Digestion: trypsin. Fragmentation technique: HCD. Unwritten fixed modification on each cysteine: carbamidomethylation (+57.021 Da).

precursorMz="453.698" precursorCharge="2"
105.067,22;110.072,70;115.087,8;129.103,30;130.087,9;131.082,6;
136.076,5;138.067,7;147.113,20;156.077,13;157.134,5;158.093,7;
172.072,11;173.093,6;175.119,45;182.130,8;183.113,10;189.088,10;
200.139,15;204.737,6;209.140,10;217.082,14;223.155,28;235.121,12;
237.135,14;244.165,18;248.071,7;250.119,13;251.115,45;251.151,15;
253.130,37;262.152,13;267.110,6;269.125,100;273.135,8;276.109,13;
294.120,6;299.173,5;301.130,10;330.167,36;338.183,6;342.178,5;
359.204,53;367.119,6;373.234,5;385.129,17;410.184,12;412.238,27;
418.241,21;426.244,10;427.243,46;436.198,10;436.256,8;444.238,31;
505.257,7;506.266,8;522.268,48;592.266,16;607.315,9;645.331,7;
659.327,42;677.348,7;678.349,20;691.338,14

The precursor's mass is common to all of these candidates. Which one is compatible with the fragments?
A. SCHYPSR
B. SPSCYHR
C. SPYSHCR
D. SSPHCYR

Answer: A
The counts of b and y ions that match are 9 for A, 2 for B, 2 for C and 3 for D.

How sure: high
Peak labels: {"175.119": "y1", "262.152": "y2", "359.204": "y3", "522.268": "y4", "659.327": "y5", "330.167": "y5++", "410.184": "y6++", "248.071": "b2", "385.129": "b3", "158.093": "y1-NH3", "342.178": "y3-NH3", "367.119": "b3-H2O", "110.072": "immonium H", "136.076": "immonium Y"}